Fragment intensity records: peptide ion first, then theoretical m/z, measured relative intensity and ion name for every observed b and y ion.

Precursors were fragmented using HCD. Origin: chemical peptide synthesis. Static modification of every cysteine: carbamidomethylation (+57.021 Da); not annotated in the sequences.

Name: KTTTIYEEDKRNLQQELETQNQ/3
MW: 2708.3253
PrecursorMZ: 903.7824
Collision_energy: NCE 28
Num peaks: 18
147.076 80 y1
230.150 10 b2
261.119 46 y2
490.226 11 y4
545.329 15 b5
708.393 8 b6
796.918 11 b13²⁺
837.435 11 b7
860.947 21 b14²⁺
924.976 22 b15²⁺
989.497 56 b16²⁺
1046.039 60 b17²⁺
1081.505 29 b9
1110.561 100 b18²⁺
1161.085 50 b19²⁺
1225.114 34 b20²⁺
1240.599 12 y20²⁺
1282.135 26 b21²⁺

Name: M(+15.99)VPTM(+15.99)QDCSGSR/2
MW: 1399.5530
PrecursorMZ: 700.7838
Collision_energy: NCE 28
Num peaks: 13
175.119 1 y1
247.111 13 b2
406.204 1 y4
478.682 2 y8²⁺
529.206 1 y9²⁺
566.235 3 y5
577.732 100 y10²⁺
627.266 1 y11²⁺
681.262 2 y6
809.321 4 y7
956.356 3 y8
1057.404 2 y9
1154.457 38 y10

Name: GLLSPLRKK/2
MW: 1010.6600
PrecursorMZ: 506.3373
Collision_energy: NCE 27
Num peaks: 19
147.113 16 y1
171.113 38 b2
275.208 5 y2
284.197 43 b3
321.227 24 y5²⁺
364.742 52 y6²⁺
371.229 30 b4
421.285 84 y7²⁺
431.309 4 y3
433.285 2 b8²⁺
468.282 1 b5
477.827 8 y8²⁺
544.393 4 y4
581.366 1 b6
641.446 100 y5
728.478 83 y6
737.467 4 b7
841.562 31 y7
865.562 14 b8

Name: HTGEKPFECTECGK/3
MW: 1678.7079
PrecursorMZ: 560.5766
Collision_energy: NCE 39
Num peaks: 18
147.113 40 y1
204.134 47 y2
239.114 77 b2
296.135 5 b3
325.666 6 b6²⁺
364.165 100 y3
399.201 4 b7²⁺
425.178 37 b4
493.208 24 y4
553.273 18 b5
564.228 19 y9²⁺
594.255 33 y5
594.261 33 b10²⁺
721.308 5 y12²⁺
754.286 42 y6
883.328 37 y7
1030.397 25 y8
1127.450 52 y9

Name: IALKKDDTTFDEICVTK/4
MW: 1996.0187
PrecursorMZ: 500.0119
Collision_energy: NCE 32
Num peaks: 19
147.113 17 y1
185.128 56 b2
248.160 44 y2
254.133 9 y4²⁺
298.213 7 b3
310.675 7 y5²⁺
347.229 22 y3
493.779 5 b9²⁺
507.260 100 y4
567.314 6 b10²⁺
620.344 21 y5
624.827 44 b11²⁺
689.348 20 b12²⁺
745.891 1 b13²⁺
749.386 5 y6
864.413 4 y7
885.504 4 b8
986.552 3 b9
1248.647 1 b11

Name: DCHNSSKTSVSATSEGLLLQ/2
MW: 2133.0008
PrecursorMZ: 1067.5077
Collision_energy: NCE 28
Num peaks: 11
147.076 34 y1
260.160 29 y2
373.245 11 y3
527.167 13 b4
796.336 12 b15²⁺
824.847 38 b16²⁺
829.326 10 b7
881.389 47 b17²⁺
937.931 100 b18²⁺
994.473 19 b19²⁺
1116.474 13 b10

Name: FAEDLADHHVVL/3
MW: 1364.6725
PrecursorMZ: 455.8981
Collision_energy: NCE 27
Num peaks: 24
132.102 62 y1
219.113 57 b2
231.170 42 y2
302.682 2 y5²⁺
330.239 2 y3
348.155 6 b3
450.198 10 b8²⁺
452.256 12 y8²⁺
463.182 14 b4
467.298 5 y4
509.769 12 y9²⁺
518.728 100 b9²⁺
568.262 56 b10²⁺
574.291 41 y10²⁺
609.809 64 y11²⁺
617.796 13 b11²⁺
719.383 9 y6
762.330 2 b7
790.421 12 y7
899.389 18 b8
903.505 3 y8
1018.532 8 y9
1036.448 33 b9
1135.517 3 b10

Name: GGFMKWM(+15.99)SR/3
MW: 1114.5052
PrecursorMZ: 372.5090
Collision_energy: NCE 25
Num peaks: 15
115.050 15 b2
175.119 10 y1
205.097 5 y3²⁺
262.119 5 b3
262.151 7 y2
298.136 1 y4²⁺
354.170 3 b6²⁺
362.184 47 y5²⁺
409.186 9 y3
427.704 100 y6²⁺
501.238 25 y7²⁺
529.749 3 y8²⁺
595.266 58 y4
723.361 19 y5
854.401 2 y6

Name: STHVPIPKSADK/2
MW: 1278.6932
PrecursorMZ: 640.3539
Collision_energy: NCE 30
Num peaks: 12
147.113 4 y1
262.140 1 y2
326.146 66 b3
333.177 1 y3
420.209 4 y4
425.214 45 b4
522.267 1 b5
635.351 4 b6
645.357 32 y6
758.441 1 y7
855.493 100 y8
954.562 13 y9

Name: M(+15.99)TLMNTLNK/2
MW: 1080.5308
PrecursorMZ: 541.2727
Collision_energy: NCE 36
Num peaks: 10
147.113 55 y1
249.090 67 b2
261.156 86 y2
362.174 25 b3
374.240 33 y3
475.287 32 y4
589.330 69 y5
720.371 100 y6
833.455 66 y7
934.503 7 y8

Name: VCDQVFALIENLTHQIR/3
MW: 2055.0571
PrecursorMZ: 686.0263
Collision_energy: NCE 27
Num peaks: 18
175.119 9 y1
260.106 43 b2
375.133 13 b3
503.192 15 b4
553.320 14 y4
562.315 8 y9²⁺
618.857 8 y10²⁺
654.368 23 y5
654.375 23 y11²⁺
727.909 60 y12²⁺
777.444 36 y13²⁺
841.473 14 y14²⁺
881.495 17 y7
898.986 100 y15²⁺
979.002 49 y16²⁺
1010.538 27 y8
1123.622 14 y9
1236.706 9 y10

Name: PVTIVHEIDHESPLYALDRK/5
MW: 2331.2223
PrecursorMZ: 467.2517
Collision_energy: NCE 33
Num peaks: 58
147.113 9 y1
152.111 25 y2²⁺
197.128 46 b2
209.624 3 y3²⁺
266.166 28 y4²⁺
298.176 31 b3
301.685 26 y5²⁺
303.214 40 y2
324.197 15 b6²⁺
325.859 11 y8³⁺
354.870 1 y9³⁺
381.205 12 b10³⁺
383.216 21 y6²⁺
388.719 9 b7²⁺
411.260 18 b4
418.241 87 y3
424.219 26 b11³⁺
439.758 5 y7²⁺
443.570 10 y11³⁺
453.230 90 b12³⁺
481.912 1 y12³⁺
485.581 62 b13³⁺
488.285 37 y8²⁺
502.774 13 b9²⁺
510.329 9 b5
519.607 1 y13³⁺
523.275 6 b14³⁺
531.325 100 y4
531.801 13 y9²⁺
562.621 2 y14³⁺
571.304 12 b10²⁺
596.322 4 y10²⁺
602.362 90 y5
608.308 10 y15³⁺
635.825 12 b11²⁺
641.330 6 y16³⁺
647.388 2 b6
664.852 7 y11²⁺
677.346 2 b18³⁺
679.025 2 y17³⁺
679.341 42 b12²⁺
712.708 2 y18³⁺
722.365 4 y12²⁺
727.867 10 b13²⁺
729.380 1 b19³⁺
765.425 41 y6
776.430 4 b7
784.409 18 b14²⁺
843.428 3 y14²⁺
865.941 1 b15²⁺
878.509 8 y7
889.514 2 b8
911.958 1 y15²⁺
975.562 7 y8
1004.541 6 b9
1062.594 3 y9
1270.643 1 b11
1357.675 1 b12

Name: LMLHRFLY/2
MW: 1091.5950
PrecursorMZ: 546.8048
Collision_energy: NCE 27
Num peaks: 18
182.081 13 y1
245.132 56 b2
295.165 7 y2
326.192 4 b5²⁺
358.216 4 b3
368.200 31 y5²⁺
399.726 42 b6²⁺
424.742 81 y6²⁺
456.268 53 b7²⁺
490.263 46 y7²⁺
495.275 6 b4
598.335 29 y4
651.376 9 b5
735.394 78 y5
798.444 14 b6
848.478 100 y6
911.528 7 b7
979.518 18 y7

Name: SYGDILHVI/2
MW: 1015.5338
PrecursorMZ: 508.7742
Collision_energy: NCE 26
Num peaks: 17
132.102 4 y1
231.170 2 y2
251.103 30 b2
308.124 5 b3
368.229 16 y3
393.693 1 b7²⁺
423.151 4 b4
443.227 2 b8²⁺
465.258 8 y8²⁺
481.313 9 y4
594.397 8 y5
649.319 1 b6
709.424 8 y6
766.446 100 y7
786.378 3 b7
885.446 2 b8
929.509 3 y8